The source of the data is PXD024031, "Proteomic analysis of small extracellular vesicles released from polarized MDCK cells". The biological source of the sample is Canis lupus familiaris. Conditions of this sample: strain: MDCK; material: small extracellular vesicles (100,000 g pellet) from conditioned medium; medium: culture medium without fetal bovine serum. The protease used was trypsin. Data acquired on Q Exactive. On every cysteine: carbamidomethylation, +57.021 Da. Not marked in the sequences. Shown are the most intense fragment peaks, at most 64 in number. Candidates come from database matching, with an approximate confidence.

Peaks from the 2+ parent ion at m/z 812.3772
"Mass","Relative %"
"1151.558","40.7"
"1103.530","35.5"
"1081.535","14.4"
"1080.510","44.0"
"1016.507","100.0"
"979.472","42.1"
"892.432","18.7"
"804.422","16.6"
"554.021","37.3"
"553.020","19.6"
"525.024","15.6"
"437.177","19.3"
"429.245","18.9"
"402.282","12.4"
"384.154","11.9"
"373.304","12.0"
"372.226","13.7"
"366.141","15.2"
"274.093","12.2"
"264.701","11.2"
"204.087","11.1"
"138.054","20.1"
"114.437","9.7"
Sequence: EGAGSAATSSSSTTGPAGK - probable, 90%
Calculated mass: 1622.7384 Da
Precursor mass error: +0.9 ppm
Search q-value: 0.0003
From protein: Eukaryotic translation initiation factor 3 subunit H (EIF3H, A0A8C0RCF2)
Protein positions: 19-37
Organism: Canis lupus
Residues the ladder does not order: E1-A6, S10-T14, P16-K19
Explained peaks: 372.226 = y4, 384.154 = b5-H2O, 429.245 = y5, 892.432 = y10, 979.472 = y11, 1080.510 = y12, 1151.558 = y13